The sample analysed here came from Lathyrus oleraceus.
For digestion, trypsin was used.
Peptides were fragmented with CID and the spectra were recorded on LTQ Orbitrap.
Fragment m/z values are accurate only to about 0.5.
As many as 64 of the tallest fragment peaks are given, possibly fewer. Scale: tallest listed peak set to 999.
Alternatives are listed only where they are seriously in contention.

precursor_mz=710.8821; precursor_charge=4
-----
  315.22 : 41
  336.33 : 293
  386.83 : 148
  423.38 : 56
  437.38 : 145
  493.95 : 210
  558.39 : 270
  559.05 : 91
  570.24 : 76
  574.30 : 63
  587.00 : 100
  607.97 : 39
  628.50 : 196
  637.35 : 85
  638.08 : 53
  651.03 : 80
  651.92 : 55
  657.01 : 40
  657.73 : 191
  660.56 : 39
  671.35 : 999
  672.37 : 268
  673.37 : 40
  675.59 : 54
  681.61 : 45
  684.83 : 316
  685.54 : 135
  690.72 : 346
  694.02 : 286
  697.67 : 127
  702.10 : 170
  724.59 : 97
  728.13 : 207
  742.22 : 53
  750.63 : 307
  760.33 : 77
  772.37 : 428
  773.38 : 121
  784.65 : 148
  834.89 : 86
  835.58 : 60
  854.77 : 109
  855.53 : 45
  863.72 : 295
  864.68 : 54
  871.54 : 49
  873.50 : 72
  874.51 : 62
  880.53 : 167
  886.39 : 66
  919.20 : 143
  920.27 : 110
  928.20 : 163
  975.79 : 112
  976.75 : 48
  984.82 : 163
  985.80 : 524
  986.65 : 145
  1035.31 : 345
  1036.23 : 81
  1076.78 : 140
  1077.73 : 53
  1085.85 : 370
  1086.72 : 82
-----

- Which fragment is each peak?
    315.22 y3
  336.33 y7++
  386.83 y8++
  437.38 b8++
  493.95 b9++
  558.39 b10++
  574.30 y6
  587.00 b11++
  637.35 b12++
  671.35 y7
  672.37 y7 13C
  690.72 b19+++
  694.02 b13++
  728.13 y14++
  750.63 b14++
  760.33 b7
  772.37 y8
  773.38 y8 13C
  784.65 y15++
  834.89 y16++
  863.72 y17++
  871.54 y9
  873.50 b8
  928.20 y18++
  984.82 y19++
  985.80 b18++
  1035.31 b19++
  1076.78 b20-H2O++
  1085.85 b20++

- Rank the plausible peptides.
  ALSDHHVILEGTLLKPNMVTPGSDAPK
Est. probability: 99%

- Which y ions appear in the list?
  y3, y6, y7, y8, y9, y14, y15, y16, y17, y18 and y19.